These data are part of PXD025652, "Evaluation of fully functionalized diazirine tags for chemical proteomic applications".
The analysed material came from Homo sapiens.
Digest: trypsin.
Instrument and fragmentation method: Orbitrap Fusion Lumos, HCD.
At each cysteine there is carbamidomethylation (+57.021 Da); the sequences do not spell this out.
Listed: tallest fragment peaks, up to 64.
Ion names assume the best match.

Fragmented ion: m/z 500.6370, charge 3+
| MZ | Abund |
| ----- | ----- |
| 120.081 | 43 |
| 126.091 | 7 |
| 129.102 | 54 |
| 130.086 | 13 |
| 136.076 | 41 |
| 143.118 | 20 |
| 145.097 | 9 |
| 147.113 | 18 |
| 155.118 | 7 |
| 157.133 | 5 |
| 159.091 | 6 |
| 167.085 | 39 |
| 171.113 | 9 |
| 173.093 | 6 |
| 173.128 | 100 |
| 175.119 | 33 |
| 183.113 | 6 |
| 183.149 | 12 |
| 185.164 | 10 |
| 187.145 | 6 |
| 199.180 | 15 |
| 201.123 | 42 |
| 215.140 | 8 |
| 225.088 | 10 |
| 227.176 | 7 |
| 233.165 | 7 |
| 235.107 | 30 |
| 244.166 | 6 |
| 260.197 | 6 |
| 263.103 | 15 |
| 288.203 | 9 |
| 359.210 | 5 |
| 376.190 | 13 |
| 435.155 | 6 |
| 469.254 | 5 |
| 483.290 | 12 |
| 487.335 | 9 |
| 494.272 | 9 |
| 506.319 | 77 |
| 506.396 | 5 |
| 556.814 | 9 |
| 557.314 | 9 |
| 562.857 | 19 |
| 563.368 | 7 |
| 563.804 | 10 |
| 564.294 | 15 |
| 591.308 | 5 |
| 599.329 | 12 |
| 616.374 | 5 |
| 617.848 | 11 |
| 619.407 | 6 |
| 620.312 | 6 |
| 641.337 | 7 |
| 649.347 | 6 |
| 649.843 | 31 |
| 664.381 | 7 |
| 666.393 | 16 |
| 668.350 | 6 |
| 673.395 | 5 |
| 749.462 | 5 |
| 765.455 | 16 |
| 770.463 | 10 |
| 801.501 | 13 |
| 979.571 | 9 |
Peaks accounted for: {"120.081": "immonium F", "175.119": "y1", "235.107": "a2", "263.103": "b2", "376.190": "b3", "506.319": "y9^2", "562.857": "y10^2", "616.374": "y5", "619.407": "y11^2", "801.501": "y7"}
Best hit: DFLIPIGKAKIER, 99%
Calculated mass: 1498.8871 Da
Explained intensity: 26%
Cleavages seen: 6 of 12
Protein: Pyruvate dehydrogenase E1 component subunit beta, mitochondrial (PDHB, P11177)
Taxon: Homo sapiens
Neutral mass: 1498.889 Da